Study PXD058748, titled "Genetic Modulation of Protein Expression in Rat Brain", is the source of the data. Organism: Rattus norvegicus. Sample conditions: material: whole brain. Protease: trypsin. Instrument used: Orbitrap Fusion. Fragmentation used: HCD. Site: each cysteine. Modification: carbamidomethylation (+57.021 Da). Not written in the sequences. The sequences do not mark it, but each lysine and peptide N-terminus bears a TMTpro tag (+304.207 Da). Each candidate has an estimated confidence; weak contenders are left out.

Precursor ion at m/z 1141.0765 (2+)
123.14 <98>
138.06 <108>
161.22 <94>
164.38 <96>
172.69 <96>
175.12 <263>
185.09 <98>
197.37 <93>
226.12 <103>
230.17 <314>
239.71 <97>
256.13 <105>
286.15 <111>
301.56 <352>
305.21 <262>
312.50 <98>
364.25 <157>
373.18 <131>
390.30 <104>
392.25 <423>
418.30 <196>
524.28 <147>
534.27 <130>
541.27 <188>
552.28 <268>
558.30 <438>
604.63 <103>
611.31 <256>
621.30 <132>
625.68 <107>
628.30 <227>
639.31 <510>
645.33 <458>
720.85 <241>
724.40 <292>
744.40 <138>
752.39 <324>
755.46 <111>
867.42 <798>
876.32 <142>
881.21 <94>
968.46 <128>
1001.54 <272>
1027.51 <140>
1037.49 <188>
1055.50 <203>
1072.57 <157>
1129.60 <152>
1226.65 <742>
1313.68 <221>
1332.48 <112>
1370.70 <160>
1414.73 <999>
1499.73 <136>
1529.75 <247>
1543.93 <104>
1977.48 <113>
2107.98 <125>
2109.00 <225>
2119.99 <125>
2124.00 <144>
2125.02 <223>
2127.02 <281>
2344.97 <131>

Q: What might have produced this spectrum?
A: SCSIDTSPGAGSLVSPASQR - 0.99

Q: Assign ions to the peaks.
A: 175.12 y(1)+, 185.09 int(SP), 226.12 int(PGA), 256.13 int(SPA), 286.15 y(2)-NH3+, 305.21 tag ion, 364.25 a(1)+, 373.18 y(3)-NH3+, 392.25 b(1)+, 524.28 a(2)+, 534.27 b(2)-H2O+, 541.27 y(5)-NH3+, 552.28 b(2)+, 558.30 y(5)+, 611.31 a(3)+, 621.30 b(3)-H2O+, 628.30 y(6)-NH3+, 639.31 b(3)+, 645.33 y(6)+, 724.40 a(4)+, 744.40 y(7)+, 752.39 b(4)+, 867.42 b(5)+, 968.46 b(6)+, 1001.54 y(10)+, 1027.51 a(7)+, 1037.49 b(7)-H2O+, 1055.50 b(7)+, 1072.57 y(11)+, 1129.60 y(12)+, 1226.65 y(13)+, 1313.68 y(14)+, 1414.73 y(15)+, 1529.75 y(16)+

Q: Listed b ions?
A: b1, b2, b3, b4, b5, b6 and b7.

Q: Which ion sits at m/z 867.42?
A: Ion: b(5)+. m/z: 867.42. Corresponds to the first 5 residues (SCSID), charge 1+.

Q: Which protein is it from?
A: LIM domain kinase 1 (Limk1, P53669), residues 296 to 315.